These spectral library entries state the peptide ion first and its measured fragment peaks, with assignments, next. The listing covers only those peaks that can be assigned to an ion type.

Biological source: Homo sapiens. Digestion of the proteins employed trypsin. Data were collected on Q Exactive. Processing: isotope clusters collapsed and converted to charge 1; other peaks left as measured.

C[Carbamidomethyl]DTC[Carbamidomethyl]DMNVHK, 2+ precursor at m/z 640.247
110.07	86	H immonium
129.10	69	y1-H2O
130.09	40	y1-NH3
133.04	100	a1
147.11	60	y1
248.07	9	a2
266.16	39	y2-H2O
276.06	74	b2
284.17	54	y2
359.10	15	b3-H2O
377.11	38	b3
521.15	9	C[Carbamidomethyl]DMN internal
743.35	34	y6
879.24	9	b7-H2O
903.38	18	y7
1004.42	48	y8
Chance of being right: 0.99

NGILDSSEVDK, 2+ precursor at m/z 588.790
129.10	9	y1-H2O
130.09	6	y1-NH3
144.08	19	a2
147.11	9	y1
172.07	79	b2
201.12	12	LD-CO internal
229.12	5	LD internal
257.16	6	a3
262.14	18	y2
267.15	7	b3-H2O
268.13	11	b3-NH3
285.16	55	b3
316.15	5	LDS internal
361.21	17	y3
419.14	7	DSSE internal
490.25	6	y4
577.28	9	y5
664.31	33	y6
779.34	48	y7
874.41	6	y8-H2O
892.42	100	y8
1005.51	8	y9
Chance of being right: 0.99